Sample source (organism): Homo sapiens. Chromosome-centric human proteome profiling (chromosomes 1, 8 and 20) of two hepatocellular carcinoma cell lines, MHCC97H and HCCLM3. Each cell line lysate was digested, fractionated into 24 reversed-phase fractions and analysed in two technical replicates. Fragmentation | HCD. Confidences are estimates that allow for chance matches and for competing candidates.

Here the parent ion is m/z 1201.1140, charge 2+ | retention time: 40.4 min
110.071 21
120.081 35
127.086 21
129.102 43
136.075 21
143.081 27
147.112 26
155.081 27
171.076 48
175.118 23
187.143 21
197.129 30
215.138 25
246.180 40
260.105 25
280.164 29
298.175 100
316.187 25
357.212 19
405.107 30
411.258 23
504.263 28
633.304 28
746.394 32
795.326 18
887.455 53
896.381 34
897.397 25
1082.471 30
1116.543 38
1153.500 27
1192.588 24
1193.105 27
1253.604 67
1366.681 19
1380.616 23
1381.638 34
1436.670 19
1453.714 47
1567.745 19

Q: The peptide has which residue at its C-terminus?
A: Lysine, symbol K.

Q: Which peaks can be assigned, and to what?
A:
imm(H) 110.071
y1-H2O 129.102
imm(Y) 136.075
y1 147.112
a2 187.143
b2-H2O 197.129
b2 215.138
y2 246.180
b3-H2O 298.175
b3 316.187
y3-H2O 357.212
b4-H2O 411.258
y4 504.263
y5 633.304
y6 746.394
y9 1116.543
precursor-NH3++ 1192.588
y10 1253.604
y11 1366.681
y12-NH3 1436.670
y12 1453.714

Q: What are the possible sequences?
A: LTTLYENLSIHNQQLEEEVK
Probability: 0.99